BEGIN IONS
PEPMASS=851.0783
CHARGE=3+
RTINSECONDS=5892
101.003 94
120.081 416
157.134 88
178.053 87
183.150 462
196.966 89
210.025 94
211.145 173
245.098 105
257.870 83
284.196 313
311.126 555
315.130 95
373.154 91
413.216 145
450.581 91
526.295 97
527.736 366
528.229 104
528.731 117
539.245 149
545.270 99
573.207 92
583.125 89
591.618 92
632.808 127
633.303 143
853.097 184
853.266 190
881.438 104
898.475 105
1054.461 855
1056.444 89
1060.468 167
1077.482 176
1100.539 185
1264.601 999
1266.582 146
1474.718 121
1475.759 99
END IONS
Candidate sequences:
#1 TQDLSEQQFPIPLPYC(+57.02)WLC(+57.02)R (confidence 0.60)
#2 anything else (confidence 0.40)
Measured neutral mass: 2550.213 Da
Fragment assignments:
F immonium: 120.081
int PI-CO: 183.150
int PI: 211.145
y7^2: 527.736
b5-NH3: 528.229
y9^2: 632.808
y7: 1054.461
b9-NH3: 1060.468
b9: 1077.482
y9: 1264.601
y11: 1474.718

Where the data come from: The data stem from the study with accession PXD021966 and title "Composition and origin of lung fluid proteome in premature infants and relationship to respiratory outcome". Derived from Homo sapiens. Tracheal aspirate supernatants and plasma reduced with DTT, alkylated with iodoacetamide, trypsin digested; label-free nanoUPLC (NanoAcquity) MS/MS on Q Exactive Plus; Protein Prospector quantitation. The enzyme used for digestion was trypsin. Fragmentation was carried out by HCD.